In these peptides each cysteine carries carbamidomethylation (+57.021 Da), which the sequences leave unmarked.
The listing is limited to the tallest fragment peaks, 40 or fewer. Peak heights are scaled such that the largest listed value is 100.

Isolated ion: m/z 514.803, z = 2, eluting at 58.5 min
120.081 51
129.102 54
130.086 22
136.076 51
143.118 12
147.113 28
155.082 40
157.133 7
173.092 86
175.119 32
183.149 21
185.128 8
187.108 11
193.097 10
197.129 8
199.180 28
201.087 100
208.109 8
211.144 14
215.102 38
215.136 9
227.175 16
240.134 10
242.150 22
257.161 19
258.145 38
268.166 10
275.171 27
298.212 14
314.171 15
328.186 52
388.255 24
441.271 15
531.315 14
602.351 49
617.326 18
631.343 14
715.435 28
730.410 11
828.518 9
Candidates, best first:
1. AEIIAE[+14.0157]LQK (fairly confident, 90%)
Chemical formula: C46H81N11O15; Calculated mass: 1027.5914 Da; Share of listed intensity explained: 69%; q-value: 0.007; Order taken from the database: A1-E2
Peak annotations:
201.09 → b2
173.09 → a2
129.10 → y1-H2O
328.19 → int IAE[+14.0157]
602.35 → y5
258.15 → y2-NH3
215.10 → int AE[+14.0157]
147.11 → y1
199.18 → int II-CO
715.44 → y6
275.17 → y2
388.26 → y3
242.15 → int LQ
130.09 → y1-NH3
257.16 → y2-H2O
227.18 → int II
314.17 → b3
441.27 → int IIAE[+14.0157]
298.21 → int IIA
531.32 → y4
187.11 → int AE[+14.0157]-CO
828.52 → y7
185.13 → int IA
157.13 → int IA-CO

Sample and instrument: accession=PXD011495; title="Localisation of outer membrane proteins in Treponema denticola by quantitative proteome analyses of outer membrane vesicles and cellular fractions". The sample was prepared from Treponema denticola ATCC 35405. Conditions of this sample: strain: ATCC 35405. The protease used was trypsin. The mass spectrometer used for acquisition was Q Exactive.